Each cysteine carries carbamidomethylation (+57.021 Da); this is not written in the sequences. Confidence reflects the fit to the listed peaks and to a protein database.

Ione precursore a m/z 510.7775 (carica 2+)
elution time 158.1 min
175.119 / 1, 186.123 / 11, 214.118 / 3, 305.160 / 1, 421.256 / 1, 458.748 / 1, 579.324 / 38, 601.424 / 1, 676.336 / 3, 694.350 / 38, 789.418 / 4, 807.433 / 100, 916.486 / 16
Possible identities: {"NVLDGTVFR": "almost certain, 99%"}
PTMs: none
Molecular formula: C45H73N13O14
Calculated mass: 1019.5400 Da
Precursor mass error: +0.4 ppm
Bonds covered: 5 of 8
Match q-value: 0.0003
Protein match: Isocitrate dehydrogenase [NADP] (LOC112273684, A0A2K1IW70)
Location: 175-183
Species: Physcomitrium patens
Precursor neutral mass: 1019.540 Da
Residues the ladder does not order: N1-V2, G5-T6, V7-F8
Peak labels:
m/z 175.119: y1
m/z 186.123: a2
m/z 214.118: b2
m/z 305.160: y2-NH3
m/z 421.256: y3
m/z 579.324: y5
m/z 676.336: y6-H2O
m/z 694.350: y6
m/z 789.418: y7-H2O
m/z 807.433: y7

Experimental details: This sample is of Physcomitrium patens origin. Digestion of the proteins employed trypsin. Measured on LTQ Orbitrap Velos.